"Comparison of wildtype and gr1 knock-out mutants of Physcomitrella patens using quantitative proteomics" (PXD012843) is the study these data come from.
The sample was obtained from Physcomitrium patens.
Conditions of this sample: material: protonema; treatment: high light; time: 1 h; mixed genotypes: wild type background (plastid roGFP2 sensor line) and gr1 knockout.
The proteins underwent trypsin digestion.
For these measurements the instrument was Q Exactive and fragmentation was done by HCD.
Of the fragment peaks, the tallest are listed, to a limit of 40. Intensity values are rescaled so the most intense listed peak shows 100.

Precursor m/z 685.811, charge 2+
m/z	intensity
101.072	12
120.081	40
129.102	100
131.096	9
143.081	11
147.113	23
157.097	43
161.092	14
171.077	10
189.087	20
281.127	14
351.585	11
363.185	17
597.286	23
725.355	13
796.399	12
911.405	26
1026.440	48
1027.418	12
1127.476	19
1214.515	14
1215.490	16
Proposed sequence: GVSTDDAQSFSEK, probability 99%
Formula: C56H87N15O25; Matched intensity: 86%; Backbone bonds with an ion: 9 of 12; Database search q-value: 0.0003; Protein match: Uncharacterized protein (LOC112288485, A9RQ44); Species: Physcomitrium patens; Observed mass: 1369.607 Da; Residues the ladder does not order: G1-V2, S9-F10, S11-E12
Labelled peaks:
101.072  imm. Q
120.081  imm. F
129.102  a2
147.113  y1
157.097  b2
161.092  int(ST-CO)
171.077  int(ST-H2O)
189.087  int(ST)
363.185  y3
597.286  y5
725.355  y6
796.399  y7
911.405  y8
1026.440  y9
1127.476  y10
1214.515  y11